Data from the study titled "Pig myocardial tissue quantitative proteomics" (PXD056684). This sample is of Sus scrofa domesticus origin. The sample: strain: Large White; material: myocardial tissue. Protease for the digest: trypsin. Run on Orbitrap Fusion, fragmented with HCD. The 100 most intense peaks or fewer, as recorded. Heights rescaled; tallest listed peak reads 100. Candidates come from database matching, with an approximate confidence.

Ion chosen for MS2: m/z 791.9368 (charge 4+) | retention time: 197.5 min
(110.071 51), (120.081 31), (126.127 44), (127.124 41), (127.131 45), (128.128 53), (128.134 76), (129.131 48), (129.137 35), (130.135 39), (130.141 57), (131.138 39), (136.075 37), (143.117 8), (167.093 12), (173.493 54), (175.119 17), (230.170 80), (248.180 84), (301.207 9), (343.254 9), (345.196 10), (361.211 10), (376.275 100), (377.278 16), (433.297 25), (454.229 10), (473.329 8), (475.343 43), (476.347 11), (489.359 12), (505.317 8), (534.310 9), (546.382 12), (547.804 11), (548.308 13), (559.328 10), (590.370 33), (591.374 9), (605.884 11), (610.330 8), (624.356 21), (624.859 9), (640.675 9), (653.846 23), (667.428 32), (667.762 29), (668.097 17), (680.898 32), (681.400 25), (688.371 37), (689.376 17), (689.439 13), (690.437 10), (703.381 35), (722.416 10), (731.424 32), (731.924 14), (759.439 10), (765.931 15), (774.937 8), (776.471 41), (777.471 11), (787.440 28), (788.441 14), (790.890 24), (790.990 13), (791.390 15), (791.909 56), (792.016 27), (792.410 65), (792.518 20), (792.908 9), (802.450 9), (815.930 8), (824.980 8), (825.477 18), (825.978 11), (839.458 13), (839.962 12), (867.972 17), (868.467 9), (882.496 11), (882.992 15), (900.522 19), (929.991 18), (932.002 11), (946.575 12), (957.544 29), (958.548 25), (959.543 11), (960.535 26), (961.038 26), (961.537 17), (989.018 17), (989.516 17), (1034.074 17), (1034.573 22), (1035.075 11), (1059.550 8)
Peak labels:
376.275: y1+
475.343: y2+
590.370: y3+
689.439: y4+
776.471: y5+
946.575: y7+
361.211: b1+
624.356: b7++
680.898: b8++
731.424: b9++
774.937: b10++
839.458: b11++
867.972: b12++
932.002: b13++
989.018: b15++
759.439: y5-NH3+
722.416: b9-H2O++
765.931: b10-H2O++
787.440: prec-H2O++++
230.170: whole tag
126.127: tag reporter
127.124: tag reporter
127.131: tag reporter
128.128: tag reporter
128.134: tag reporter
129.131: tag reporter
129.137: tag reporter
130.135: tag reporter
130.141: tag reporter
131.138: tag reporter
377.278: y1+ 13C
476.347: y2+ 13C
591.374: y3+ 13C
624.859: b7++ 13C
681.400: b8++ 13C
690.437: y4+ 13C
731.924: b9++ 13C
777.471: y5+ 13C
839.962: b11++ 13C
868.467: b12++ 13C
989.516: b15++ 13C
Best match: (tmt)-MK(tmt)EELSALTSEGQGGLEGISVDVK(tmt) (0.99)
Modifications: a TMT 6/10/11-plex tag on the N-terminus, a TMT 6/10/11-plex tag on K2 and a TMT 6/10/11-plex tag on K24
Intensity explained: 49%
Backbone bonds with an ion: 15 of 23
Observed mass: 3163.718 Da
Residues the ladder does not order: K2-A7, L16-E17, G18-I19